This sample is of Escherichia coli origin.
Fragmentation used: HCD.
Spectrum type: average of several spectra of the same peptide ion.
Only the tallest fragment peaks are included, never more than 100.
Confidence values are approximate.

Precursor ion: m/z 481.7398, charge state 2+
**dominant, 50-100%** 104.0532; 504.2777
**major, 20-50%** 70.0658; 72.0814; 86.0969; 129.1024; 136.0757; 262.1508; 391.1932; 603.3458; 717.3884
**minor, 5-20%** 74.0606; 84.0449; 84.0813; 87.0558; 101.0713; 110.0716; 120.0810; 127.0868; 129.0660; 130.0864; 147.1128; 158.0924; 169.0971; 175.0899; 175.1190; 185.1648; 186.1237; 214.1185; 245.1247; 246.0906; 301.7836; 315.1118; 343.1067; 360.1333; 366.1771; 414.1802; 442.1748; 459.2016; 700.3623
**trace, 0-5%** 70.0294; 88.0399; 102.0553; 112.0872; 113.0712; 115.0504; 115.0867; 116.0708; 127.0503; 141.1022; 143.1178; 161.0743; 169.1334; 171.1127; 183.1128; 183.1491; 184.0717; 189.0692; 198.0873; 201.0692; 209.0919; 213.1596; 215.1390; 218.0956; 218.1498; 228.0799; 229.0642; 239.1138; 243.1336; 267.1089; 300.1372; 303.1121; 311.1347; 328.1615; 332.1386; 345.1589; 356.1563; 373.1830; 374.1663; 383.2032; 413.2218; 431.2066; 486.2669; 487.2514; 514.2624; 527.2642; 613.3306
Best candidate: GGMNVLESR
Match confidence: firm
Formula: C38H67N13O14S
Intensity explained: 67%
Backbone bonds with an ion: 7 of 8
Protein's organism: Escherichia coli
Order not fixed by the main ion series: none
Ions assigned: 72.0814: imm V, 84.0449: imm E-H2O, 86.0969: imm L/I, 87.0558: a2+, 102.0553: imm E, 104.0532: imm M, 112.0872: imm R-NH3, 115.0504: b2+, 158.0924: y1-NH3+, 161.0743: int. GM-CO, 175.1190: y1+, 185.1648: int. VL-CO, 186.1237: int. NV-CO, 189.0692: int. GM, 213.1596: int. VL, 214.1185: int. NV, 215.1390: int. LE-CO, 218.0956: a3+, 228.0799: b3-H2O+, 243.1336: int. LE, 245.1247: y2-NH3+, 246.0906: b3+, 262.1508: y2+, 303.1121: int. GMN, 332.1386: a4+, 343.1067: b4-NH3+, 345.1589: int. MNV, 360.1333: b4+, 373.1830: y3-H2O+, 374.1663: y3-NH3+, 391.1932: y3+, 431.2066: a5+, 442.1748: b5-NH3+, 459.2016: b5+, 486.2669: y4-H2O+, 487.2514: y4-NH3+, 504.2777: y4+, 603.3458: y5+, 700.3623: y6-NH3+, 717.3884: y6+